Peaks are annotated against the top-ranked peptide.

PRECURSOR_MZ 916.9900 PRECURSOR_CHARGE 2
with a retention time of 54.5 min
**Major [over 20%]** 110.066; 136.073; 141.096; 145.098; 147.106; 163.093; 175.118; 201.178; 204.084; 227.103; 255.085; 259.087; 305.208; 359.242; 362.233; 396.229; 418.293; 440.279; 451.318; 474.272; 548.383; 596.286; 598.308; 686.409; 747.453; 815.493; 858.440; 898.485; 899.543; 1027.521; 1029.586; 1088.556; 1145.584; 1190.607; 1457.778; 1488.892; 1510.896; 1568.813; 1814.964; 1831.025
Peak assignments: 136.073 imm Y; 440.279 a1+; 858.440 b11++; 898.485 b5+; 1027.521 b6+; 1145.584 y9-H2O+; 1190.607 b7+; 1568.813 b10+
Suggested sequence: (+304.21)-YTTVEEYLHQFV
Estimated probability: 0.90
Calculated monoisotopic mass: 1831.9299 Da; Precursor error: +19.4 ppm; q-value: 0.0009; From protein: NmrA-like domain-containing protein (Ahy_A07g034479, A0A445CBX6); Protein positions: 300-311; Species: Arachis hypogaea; Precursor neutral mass: 1831.965 Da

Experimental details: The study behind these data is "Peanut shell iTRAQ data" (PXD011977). The analysed material came from Arachis hypogaea. Conditions of this sample: run type: fraction series; material: shell; extract: high-pH reversed-phase peptide fraction; itraq channels: mixed treatment conditions. The proteins underwent trypsin digestion. Mass spectrometer: TripleTOF 5600.